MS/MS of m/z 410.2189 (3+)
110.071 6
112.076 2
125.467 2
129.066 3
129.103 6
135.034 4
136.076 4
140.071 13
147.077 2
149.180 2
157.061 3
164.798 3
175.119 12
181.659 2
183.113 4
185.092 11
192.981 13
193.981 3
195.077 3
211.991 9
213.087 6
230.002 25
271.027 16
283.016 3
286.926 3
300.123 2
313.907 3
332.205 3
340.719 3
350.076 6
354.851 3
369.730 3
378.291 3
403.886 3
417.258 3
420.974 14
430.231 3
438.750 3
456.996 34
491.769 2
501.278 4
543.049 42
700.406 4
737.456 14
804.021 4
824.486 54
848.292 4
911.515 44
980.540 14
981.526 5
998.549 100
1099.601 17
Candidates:
1. ETSSSGHRIVR (confidence 0.99)
Matched intensity: 50%
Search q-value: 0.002
Protein match: Pleckstrin homology domain-containing family G member 1 (PLEKHG1, Q9ULL1)
Location: 597-607
Protein's organism: Homo sapiens
Measured neutral mass: 1227.635 Da
Order taken from the database: H7-V10
Fragment ions: [(110.071, "imm(H)"), (175.119, "y1"), (213.087, "b2-H2O"), (332.205, "y5-NH3^2+"), (340.719, "y5^2+"), (737.456, "y6"), (824.486, "y7"), (911.515, "y8"), (980.540, "y9-H2O"), (981.526, "y9-NH3"), (998.549, "y9"), (1099.601, "y10")]

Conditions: The sample was taken from Homo sapiens. The peptides were not produced by a protease digestion step. Instrument: Orbitrap Ascend.